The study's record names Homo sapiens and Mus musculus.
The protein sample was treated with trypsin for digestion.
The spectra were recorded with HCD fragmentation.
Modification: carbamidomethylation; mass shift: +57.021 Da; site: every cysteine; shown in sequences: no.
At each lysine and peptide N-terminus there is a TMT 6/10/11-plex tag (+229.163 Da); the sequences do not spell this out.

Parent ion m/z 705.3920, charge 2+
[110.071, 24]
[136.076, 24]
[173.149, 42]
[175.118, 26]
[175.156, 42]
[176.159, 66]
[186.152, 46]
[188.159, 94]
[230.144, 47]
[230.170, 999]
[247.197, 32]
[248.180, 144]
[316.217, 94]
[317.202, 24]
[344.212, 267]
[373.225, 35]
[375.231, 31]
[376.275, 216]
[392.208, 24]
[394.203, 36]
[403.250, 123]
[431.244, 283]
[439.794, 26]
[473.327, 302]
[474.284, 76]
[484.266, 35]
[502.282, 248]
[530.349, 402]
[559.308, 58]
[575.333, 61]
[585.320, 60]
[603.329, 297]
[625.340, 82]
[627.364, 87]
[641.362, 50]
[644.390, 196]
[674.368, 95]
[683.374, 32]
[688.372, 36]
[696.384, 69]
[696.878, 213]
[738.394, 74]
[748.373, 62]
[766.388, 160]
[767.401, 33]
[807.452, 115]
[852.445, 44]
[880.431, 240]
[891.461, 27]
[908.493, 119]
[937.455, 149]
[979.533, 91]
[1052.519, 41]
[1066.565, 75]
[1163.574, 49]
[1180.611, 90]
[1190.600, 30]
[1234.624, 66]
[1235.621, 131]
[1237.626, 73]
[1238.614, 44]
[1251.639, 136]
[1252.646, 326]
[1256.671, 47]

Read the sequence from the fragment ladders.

The precursor at m/z 705.3920 with charge 2+ has a neutral mass of 1408.769 Da.

y series | from C-terminus | start H2O + H+ (19.018):
y1 376.275: +357.257 = K(+229.16)
y2 473.327: +97.052 = P
y3 530.349: +57.022 = G
y4 644.390: +114.041 = N
y5 807.452: +163.062 = Y
y6 908.493: +101.041 = T
y7 979.533: +71.040 = A
y8 1066.565: +87.032 = S
Subtracting the last y ion from MH+: 343.21 = N with the terminal +229.16

b ions, from the N-terminus, starting at a proton (1.007):
b1 344.212: +343.205 = N with the terminal +229.16
b2 431.244: +87.032 = S
b3 502.282: +71.038 = A
b4 603.329: +101.047 = T
b5 766.388: +163.059 = Y
b6 880.431: +114.043 = N
b7 937.455: +57.024 = G
Beyond the last b ion, up to the whole peptide (MH+, less water): 454.31 = a gap that fits K(+229.16) + P (order open)

The spectrum matches NSATYNGPK, whose calculated mass is 1408.772 Da.

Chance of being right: 99%
What each peak is: y_1 = 376.275 | y_2 = 473.327 | y_3 = 530.349 | y_4 = 644.390 | y_5 = 807.452 | y_6 = 908.493 | y_7 = 979.533 | y_8 = 1066.565 | b_1 = 344.212 | b_2 = 431.244 | b_3 = 502.282 | b_4 = 603.329 | b_5 = 766.388 | b_6 = 880.431 | b_7 = 937.455 | y_4-NH3 = 627.364 | b_3-H2O = 484.266 | b_4-H2O = 585.320 | b_5-H2O = 748.373 | a_1 = 316.217 | a_2 = 403.250 | a_3 = 474.284 | a_4 = 575.333 | a_5 = 738.394 | a_6 = 852.445 | parent-H2O++ = 696.384 | parent-NH3++ = 696.878 | imm(Y) = 136.076 | whole tag = 230.170